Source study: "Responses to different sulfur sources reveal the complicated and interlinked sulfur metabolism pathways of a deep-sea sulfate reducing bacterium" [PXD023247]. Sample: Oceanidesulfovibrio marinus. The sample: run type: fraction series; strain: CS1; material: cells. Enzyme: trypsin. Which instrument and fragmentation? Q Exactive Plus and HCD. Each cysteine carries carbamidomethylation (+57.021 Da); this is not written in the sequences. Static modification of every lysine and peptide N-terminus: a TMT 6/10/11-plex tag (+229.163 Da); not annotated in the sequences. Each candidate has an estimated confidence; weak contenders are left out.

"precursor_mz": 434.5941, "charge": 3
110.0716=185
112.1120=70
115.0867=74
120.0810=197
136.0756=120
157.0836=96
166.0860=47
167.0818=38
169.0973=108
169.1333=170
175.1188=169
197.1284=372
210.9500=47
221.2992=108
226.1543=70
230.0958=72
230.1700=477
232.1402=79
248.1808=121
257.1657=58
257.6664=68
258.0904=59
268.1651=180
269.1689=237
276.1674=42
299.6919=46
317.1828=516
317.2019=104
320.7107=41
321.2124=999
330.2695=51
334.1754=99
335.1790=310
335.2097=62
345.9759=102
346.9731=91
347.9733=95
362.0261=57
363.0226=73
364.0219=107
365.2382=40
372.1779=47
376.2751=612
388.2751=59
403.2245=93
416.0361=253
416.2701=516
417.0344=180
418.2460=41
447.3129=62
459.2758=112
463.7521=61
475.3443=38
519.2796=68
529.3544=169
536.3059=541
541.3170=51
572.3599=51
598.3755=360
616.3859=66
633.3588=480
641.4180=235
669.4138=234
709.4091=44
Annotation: 376.2751 -> y1+ +K, 536.3059 -> y2+ +C, 633.3588 -> y3+ +P, 317.1828 -> y3++, 317.2019 -> b1+ +S, 416.2701 -> b2+ +V, 529.3544 -> b3+ +I, 598.3755 -> b4+ +S(-h2o), 669.4138 -> b5+ +A, 519.2796 -> y2-NH3+, 388.2751 -> a2+, 641.4180 -> a5+, 230.1700 -> whole tag
Ranked matches:
#1 SVIS(-h2o)APCK: probable, 85%
Calculated monoisotopic mass: 1300.7579 Da; Precursor error: +2.0 ppm; Explained intensity: 42%; Backbone bonds with an ion: 7 of 7; From protein: Glyceraldehyde-3-phosphate dehydrogenase (gap, A0A6P1ZHM0); Residues: 115-122